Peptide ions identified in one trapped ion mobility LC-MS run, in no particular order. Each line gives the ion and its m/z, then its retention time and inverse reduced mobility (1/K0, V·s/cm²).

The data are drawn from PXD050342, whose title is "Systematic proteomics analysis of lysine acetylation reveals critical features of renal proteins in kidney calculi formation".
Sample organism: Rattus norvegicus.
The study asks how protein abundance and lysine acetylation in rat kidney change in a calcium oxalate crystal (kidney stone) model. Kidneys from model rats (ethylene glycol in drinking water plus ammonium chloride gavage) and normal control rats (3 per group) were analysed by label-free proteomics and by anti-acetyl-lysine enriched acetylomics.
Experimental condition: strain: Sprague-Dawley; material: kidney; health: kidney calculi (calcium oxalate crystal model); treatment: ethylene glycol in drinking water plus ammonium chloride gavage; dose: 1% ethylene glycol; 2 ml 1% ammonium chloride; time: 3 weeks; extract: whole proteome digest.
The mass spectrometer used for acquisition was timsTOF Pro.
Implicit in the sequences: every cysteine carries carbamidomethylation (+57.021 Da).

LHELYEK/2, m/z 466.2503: 11.1 min, 1/K0 0.862
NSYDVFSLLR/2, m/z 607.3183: 77.6 min, 1/K0 0.917
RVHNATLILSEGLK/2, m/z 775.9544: 33.8 min, 1/K0 1.087
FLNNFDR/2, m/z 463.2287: 31.8 min, 1/K0 0.831
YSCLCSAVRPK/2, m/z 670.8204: 17.0 min, 1/K0 1.021
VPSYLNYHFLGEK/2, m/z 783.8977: 55.7 min, 1/K0 1.063
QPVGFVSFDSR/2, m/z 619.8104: 49.7 min, 1/K0 0.954
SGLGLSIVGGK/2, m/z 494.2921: 47.9 min, 1/K0 0.862
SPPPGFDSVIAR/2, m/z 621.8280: 44.5 min, 1/K0 0.962
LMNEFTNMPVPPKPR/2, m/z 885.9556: 51.3 min, 1/K0 1.156
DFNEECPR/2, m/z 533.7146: 13.2 min, 1/K0 0.876
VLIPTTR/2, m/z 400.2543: 27.4 min, 1/K0 0.789
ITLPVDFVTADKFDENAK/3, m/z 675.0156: 72.9 min, 1/K0 0.964
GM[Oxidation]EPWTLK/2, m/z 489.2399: 35.3 min, 1/K0 0.847
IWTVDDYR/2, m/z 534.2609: 41.3 min, 1/K0 0.927
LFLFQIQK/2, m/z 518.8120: 70.5 min, 1/K0 0.881